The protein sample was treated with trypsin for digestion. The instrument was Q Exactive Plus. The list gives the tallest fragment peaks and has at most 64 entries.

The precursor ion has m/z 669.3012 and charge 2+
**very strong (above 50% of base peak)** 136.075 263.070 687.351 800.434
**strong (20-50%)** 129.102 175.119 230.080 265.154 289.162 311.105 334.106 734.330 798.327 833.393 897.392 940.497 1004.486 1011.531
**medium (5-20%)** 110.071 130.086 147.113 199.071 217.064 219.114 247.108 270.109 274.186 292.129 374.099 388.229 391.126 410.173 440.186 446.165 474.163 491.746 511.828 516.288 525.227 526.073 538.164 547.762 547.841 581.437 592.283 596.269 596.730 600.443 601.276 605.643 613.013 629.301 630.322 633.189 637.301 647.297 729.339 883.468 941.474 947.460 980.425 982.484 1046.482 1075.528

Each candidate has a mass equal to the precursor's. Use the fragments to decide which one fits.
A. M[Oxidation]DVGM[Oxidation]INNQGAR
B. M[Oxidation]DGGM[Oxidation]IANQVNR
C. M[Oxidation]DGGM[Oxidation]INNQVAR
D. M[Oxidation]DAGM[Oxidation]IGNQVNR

(D)
Matches (b and y ions) = 3 for A, 7 for B, 3 for C and 14 for D.

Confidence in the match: 0.99
Fragment assignments: 687.351 y6+, 800.434 y7+, 263.070 b2+, 940.497 y9-CH4SO+, 334.106 b3+, 175.119 y1+, 289.162 y2+, 1011.531 y10-CH4SO+, 1004.486 y9+, 391.126 b4+, 388.229 y3+, 630.322 y5+, 516.288 y4+, 199.071 b2-CH4SO+, 270.109 b3-CH4SO+, 637.301 prec-CH4SO++, 883.468 y8-CH4SO+, 947.460 y8+, 474.163 b5-CH4SO+, 1075.528 y10+, 538.164 b5+